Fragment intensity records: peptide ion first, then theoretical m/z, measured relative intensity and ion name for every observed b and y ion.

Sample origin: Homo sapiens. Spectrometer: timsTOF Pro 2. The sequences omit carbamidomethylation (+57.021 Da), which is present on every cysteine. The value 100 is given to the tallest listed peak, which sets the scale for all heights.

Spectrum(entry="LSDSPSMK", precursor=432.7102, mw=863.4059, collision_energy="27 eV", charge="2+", m_z=[751.329, 664.297, 462.238, 549.270, 278.153, 365.185, 403.182, 500.235, 718.308], ab=[100.0, 49.0, 40.5, 34.4, 31.0, 21.1, 12.2, 4.1, 3.4], ann=["y7", "y6", "y4", "y5", "y2", "y3", "b4", "b5", "b7"])

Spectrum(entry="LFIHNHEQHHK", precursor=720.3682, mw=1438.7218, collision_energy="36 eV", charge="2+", m_z=[549.289, 421.231, 891.447, 284.172, 678.332, 1179.577, 1156.565, 374.244, 511.303], ab=[100.0, 84.2, 56.2, 49.1, 49.1, 47.4, 38.6, 22.8, 17.5], ann=["y4", "y3", "b7", "y2", "y5", "y9", "b9", "b3", "b4"])

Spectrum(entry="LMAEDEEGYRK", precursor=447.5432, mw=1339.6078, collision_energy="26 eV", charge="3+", m_z=[614.269, 1025.453, 245.132, 548.749, 560.238, 781.384, 896.411, 523.299, 652.341, 1096.491], ab=[100.0, 89.6, 74.6, 73.1, 73.1, 68.7, 67.2, 49.2, 16.4, 16.4], ann=["y10++", "y8", "b2", "y9++", "b5", "y6", "y7", "y4", "y5", "y9"])

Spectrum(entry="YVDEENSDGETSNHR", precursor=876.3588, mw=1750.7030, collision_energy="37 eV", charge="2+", m_z=[952.353, 636.251, 1002.424, 1116.466, 614.300, 507.209, 800.365, 513.253, 837.326], ab=[100.0, 95.6, 88.9, 57.8, 55.6, 53.3, 51.1, 22.2, 22.2], ann=["b8", "b5", "y9", "y10", "y5", "b4", "y7", "y4", "b7"])

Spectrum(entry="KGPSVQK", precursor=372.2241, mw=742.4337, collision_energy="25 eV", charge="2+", m_z=[615.346, 275.171, 374.240, 370.208, 469.277, 597.336, 461.272, 558.325], ab=[100.0, 91.7, 55.7, 52.6, 52.6, 37.1, 27.8, 10.3], ann=["y6", "y2", "y3", "b4", "b5", "b6", "y4", "y5"])

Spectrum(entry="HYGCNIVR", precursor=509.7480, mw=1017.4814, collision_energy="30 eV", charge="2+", m_z=[881.430, 718.366, 301.130, 358.151, 844.377, 387.271, 274.187, 518.182, 501.314, 632.225, 661.345, 745.309], ab=[100.0, 91.5, 67.4, 33.3, 22.5, 20.2, 19.4, 17.8, 17.1, 17.1, 15.5, 7.8], ann=["y7", "y6", "b2", "b3", "b7", "y3", "y2", "b4", "y4", "b5", "y5", "b6"])

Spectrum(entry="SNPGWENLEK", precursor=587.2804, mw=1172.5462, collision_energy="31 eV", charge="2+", m_z=[875.426, 503.282, 632.325, 389.239, 972.479, 818.404], ab=[100.0, 66.0, 56.3, 42.7, 42.7, 22.3], ann=["y7", "y4", "y5", "y3", "y8", "y6"])

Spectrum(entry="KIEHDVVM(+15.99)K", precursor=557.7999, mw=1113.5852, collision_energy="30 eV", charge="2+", m_z=[722.383, 623.315, 873.413, 508.288, 744.371, 968.487, 492.285, 242.186, 393.217, 371.229, 607.312, 294.148, 821.452, 986.498], ab=[100.0, 98.4, 96.8, 81.0, 77.8, 76.2, 69.8, 58.7, 50.8, 46.0, 44.4, 39.7, 36.5, 20.6], ann=["b6", "b5", "y7", "b4", "y6", "b8", "y4", "b2", "y3", "b3", "y5", "y2", "b7", "y8"])

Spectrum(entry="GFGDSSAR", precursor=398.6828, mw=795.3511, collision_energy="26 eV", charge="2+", m_z=[592.269, 420.220, 377.146, 535.247, 333.188], ab=[100.0, 56.3, 9.1, 5.7, 5.1], ann=["y6", "y4", "b4", "y5", "y3"])